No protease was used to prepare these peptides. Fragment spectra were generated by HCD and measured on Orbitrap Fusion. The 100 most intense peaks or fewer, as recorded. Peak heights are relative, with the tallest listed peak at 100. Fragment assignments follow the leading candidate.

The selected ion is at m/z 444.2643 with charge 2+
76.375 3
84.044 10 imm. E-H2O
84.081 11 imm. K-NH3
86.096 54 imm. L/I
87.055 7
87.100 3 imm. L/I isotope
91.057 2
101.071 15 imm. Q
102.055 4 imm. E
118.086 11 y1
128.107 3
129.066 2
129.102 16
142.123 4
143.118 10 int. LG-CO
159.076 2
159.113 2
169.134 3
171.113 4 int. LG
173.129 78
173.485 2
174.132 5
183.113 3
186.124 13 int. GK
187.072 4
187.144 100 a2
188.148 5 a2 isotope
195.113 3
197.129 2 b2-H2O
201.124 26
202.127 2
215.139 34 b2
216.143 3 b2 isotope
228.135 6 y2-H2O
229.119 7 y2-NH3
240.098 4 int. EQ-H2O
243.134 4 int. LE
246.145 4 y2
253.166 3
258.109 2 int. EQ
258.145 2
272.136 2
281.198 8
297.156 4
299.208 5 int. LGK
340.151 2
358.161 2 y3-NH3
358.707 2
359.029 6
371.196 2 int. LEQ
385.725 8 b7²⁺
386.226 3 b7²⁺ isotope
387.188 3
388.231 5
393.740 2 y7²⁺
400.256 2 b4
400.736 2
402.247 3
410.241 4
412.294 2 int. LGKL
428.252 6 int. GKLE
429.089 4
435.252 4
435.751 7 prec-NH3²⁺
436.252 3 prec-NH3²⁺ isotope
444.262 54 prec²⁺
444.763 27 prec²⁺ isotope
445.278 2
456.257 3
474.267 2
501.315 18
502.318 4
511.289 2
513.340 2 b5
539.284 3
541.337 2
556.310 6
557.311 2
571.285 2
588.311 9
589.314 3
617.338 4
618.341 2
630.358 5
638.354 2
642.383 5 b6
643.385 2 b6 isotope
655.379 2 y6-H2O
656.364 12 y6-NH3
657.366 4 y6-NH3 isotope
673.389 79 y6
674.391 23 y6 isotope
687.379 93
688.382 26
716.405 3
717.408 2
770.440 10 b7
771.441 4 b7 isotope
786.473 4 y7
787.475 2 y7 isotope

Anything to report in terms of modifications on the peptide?
Negative.

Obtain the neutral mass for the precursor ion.
Mass (neutral) 886.514 Da, computed as (m/z − 1.00728) × 2.

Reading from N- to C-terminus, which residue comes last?
V (valine).

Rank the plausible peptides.
TLGKLEQV
Assignment confidence: 99%